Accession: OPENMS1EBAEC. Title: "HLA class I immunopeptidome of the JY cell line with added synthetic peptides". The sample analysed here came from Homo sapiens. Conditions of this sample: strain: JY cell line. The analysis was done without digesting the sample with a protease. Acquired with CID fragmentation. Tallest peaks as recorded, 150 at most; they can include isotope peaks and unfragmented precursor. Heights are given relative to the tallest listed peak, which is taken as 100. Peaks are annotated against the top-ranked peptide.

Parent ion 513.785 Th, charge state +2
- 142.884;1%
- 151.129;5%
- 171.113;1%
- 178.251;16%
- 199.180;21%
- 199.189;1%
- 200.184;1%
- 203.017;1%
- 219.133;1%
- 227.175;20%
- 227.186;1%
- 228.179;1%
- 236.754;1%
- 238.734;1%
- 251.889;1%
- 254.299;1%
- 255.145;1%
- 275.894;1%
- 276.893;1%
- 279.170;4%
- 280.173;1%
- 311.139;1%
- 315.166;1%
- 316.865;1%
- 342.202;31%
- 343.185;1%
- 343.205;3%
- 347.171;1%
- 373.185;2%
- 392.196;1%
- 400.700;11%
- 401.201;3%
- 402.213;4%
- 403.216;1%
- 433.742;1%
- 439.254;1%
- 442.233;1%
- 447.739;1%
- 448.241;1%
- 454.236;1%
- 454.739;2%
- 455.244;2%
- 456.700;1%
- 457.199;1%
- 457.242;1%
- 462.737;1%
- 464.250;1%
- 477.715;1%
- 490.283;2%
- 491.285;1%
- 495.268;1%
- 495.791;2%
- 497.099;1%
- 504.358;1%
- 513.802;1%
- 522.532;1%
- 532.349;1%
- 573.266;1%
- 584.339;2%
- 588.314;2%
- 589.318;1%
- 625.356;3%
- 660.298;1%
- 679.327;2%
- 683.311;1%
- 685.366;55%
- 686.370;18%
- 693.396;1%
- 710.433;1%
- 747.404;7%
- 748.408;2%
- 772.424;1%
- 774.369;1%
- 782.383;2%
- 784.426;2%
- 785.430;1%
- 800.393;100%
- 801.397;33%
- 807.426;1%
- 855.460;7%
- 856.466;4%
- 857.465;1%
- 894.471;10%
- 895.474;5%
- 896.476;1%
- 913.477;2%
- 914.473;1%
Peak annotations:
| m/z | ion |
|---|---|
| 255.145 | y2 +HV |
| 402.213 | y3 +F |
| 588.314 | y5 +SV |
| 685.366 | y6 +P |
| 343.185 | y6++ |
| 800.393 | y7 +D |
| 400.700 | y7++ |
| 913.477 | y8 +L |
| 457.242 | y8++ |
| 227.175 | b2 +LL |
| 342.202 | b3 +D |
| 439.254 | b4 +P |
| 625.356 | b6 +SV |
| 772.424 | b7 +F |
| 455.244 | b8++ +H |
| 782.383 | y7-H2O |
| 199.180 | a2 |
| 200.184 | a2 isotope |
| 228.179 | b2 isotope |
| 343.205 | b3 isotope |
| 401.201 | y7++ isotope |
| 403.216 | y3 isotope |
| 589.318 | y5 isotope |
| 686.370 | y6 isotope |
| 801.397 | y7 isotope |
| 914.473 | y8 isotope |
First choice: LLDPSVFHV (prob. 0.99)
Calculated mass: 1025.5546 Da | Cleavages seen: 7 of 8 | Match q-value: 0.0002 | Source protein: Nucleolar complex protein 4 homolog (NOC4L, Q9BVI4) | Residues: 333-341 | Species: Homo sapiens | Precursor neutral mass: 1025.555 Da
Probable co-eluting peptide: GLADKVYFL, 2+, precursor 513.29. Ions: b2 171.113, y2 279.170, y3 442.233, b6 584.339, b7 747.404, y6 784.426, y7 855.460, b8 894.471